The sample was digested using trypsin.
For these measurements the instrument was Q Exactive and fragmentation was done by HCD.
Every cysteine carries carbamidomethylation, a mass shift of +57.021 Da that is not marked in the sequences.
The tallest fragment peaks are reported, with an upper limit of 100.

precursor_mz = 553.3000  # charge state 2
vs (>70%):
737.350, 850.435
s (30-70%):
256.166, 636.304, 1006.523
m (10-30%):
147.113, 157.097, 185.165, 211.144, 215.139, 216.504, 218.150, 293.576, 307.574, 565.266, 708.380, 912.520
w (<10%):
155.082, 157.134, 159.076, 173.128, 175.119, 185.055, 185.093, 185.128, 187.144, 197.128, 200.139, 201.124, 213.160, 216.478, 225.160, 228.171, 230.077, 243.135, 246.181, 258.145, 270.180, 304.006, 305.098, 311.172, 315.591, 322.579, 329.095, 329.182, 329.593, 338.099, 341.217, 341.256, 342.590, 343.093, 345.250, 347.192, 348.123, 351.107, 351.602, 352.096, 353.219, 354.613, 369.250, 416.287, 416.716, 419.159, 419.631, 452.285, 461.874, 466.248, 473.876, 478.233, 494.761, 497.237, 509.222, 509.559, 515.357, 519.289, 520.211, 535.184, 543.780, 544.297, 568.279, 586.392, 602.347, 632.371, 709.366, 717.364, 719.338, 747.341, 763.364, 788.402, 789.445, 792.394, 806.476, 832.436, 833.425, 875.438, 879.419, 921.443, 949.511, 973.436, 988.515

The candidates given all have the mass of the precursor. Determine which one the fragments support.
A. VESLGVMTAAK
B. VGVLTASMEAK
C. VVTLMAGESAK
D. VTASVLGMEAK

Answer: B, VGVLTASMEAK. Matches among the b and y ions: 3 for A, 13 for B, 3 for C and 6 for D.

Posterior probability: 99%
Fragment matches: 147.113 [y1], 218.150 [y2], 347.192 [y3], 478.233 [y4], 565.266 [y5], 636.304 [y6], 737.350 [y7], 850.435 [y8], 949.511 [y9], 1006.523 [y10], 157.097 [b2], 256.166 [b3], 369.250 [b4], 200.139 [y2-18], 201.124 [y2-17], 329.182 [y3-18], 719.338 [y7-18], 416.716 [y8-18(2+)], 466.248 [y9-18(2+)], 988.515 [y10-18], 494.761 [y10-18(2+)], 452.285 [b5-18], 228.171 [a3], 341.256 [a4], 544.297 [prec-18(2+)], 159.076 [int. AS], 185.165 [int. VL-28], 187.144 [int. LT-28], 197.128 [int. LT-18], 213.160 [int. VL], 215.139 [int. LT], 270.180 [int. GVL], 348.123 [int. SME], 419.159 [int. ASME]